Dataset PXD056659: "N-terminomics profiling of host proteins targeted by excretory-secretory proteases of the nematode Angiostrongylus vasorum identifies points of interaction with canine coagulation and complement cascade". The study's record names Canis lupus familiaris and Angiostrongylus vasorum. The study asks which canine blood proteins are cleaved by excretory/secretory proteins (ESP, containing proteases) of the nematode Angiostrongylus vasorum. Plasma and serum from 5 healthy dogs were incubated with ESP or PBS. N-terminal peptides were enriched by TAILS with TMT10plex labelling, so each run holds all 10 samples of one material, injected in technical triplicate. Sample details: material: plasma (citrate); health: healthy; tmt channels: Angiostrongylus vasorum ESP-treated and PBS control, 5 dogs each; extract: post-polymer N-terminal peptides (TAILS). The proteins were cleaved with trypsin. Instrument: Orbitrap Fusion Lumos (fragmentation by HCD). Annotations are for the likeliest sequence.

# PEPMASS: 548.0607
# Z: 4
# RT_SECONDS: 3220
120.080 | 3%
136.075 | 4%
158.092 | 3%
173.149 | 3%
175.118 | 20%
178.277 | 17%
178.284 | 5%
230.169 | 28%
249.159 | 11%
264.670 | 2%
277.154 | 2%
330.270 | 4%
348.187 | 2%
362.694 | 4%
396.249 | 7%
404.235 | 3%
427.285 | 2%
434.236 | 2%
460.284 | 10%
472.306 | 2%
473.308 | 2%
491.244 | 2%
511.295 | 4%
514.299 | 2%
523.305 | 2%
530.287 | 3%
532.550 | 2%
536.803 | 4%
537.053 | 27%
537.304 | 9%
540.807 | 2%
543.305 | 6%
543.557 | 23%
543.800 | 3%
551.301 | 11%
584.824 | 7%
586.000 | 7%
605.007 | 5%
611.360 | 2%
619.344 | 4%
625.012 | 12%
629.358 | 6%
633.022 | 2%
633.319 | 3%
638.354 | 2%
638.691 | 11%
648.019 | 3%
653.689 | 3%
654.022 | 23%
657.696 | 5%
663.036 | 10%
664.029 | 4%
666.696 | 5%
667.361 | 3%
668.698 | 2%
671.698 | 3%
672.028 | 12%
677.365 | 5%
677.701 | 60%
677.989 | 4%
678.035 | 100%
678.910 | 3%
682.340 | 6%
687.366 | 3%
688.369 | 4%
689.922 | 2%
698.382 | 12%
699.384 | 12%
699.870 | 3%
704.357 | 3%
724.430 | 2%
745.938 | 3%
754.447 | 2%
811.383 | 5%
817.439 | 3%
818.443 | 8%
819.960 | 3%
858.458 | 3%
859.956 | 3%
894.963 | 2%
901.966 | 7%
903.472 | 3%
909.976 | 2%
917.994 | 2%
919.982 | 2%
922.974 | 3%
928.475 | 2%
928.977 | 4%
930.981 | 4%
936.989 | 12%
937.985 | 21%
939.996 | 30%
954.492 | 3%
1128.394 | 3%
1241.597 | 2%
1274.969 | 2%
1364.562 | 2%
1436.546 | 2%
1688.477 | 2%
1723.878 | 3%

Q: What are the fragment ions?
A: y1 (175.12) | y4 (434.24) | y5(2+) (396.25) | y7(2+) (511.30) | y8(2+) (689.92) | y8(3+) (460.28) | y9(2+) (754.45) | y10(2+) (819.96) | y12(3+) (625.01) | b2 (404.24) | b3 (551.30) | b4 (682.34) | b5 (811.38) | b6(2+) (584.82) | b8(2+) (699.87) | b9(3+) (586.00) | b10(3+) (605.01) | b11(3+) (638.69) | y1-NH3 (158.09) | y9-NH3(2+) (745.94) | a3 (523.31) | prec-H2O(4+) (543.56) | prec-NH3(4+) (543.80) | Imm-F (120.08) | intact tag (230.17)

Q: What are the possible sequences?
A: (tmt)-SSFMEK(tmt)TEK(tmt)GTTR
Estimated probability: 99%